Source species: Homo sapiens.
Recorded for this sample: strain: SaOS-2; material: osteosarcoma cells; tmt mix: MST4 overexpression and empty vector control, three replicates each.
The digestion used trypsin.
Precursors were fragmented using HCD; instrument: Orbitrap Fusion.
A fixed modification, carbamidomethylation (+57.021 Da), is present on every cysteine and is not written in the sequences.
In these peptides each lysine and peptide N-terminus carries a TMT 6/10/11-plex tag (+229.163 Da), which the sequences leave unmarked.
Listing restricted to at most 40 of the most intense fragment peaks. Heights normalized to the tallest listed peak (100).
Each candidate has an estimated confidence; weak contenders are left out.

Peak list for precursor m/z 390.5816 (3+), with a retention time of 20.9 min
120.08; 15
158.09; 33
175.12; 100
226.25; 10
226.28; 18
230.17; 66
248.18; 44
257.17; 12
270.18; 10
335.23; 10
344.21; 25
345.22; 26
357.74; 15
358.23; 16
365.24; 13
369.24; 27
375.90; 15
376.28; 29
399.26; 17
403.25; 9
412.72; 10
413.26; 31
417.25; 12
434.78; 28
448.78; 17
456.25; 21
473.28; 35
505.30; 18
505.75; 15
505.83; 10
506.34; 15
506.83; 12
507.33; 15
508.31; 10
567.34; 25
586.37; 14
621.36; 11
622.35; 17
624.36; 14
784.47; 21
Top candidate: RPTLQAVR - very high, 99%
Modified residues: only the fixed ones
Share of listed intensity explained: 48%
Bond coverage: 7 of 7
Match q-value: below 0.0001
Protein: Rho GTPase-activating protein 12 (ARHGAP12, Q8IWW6)
Organism: Homo sapiens
Neutral mass: 1168.723 Da
Stretches of unproven order: none
Peak annotations: y1-NH3 = 158.09; y1 = 175.12; cleaved tag = 230.17; y6++ = 344.21; y3 = 345.22; b5++ = 413.26; b6++ = 448.78; y4-NH3 = 456.25; y4 = 473.28; b3-NH3 = 567.34; y5 = 586.37; y7 = 784.47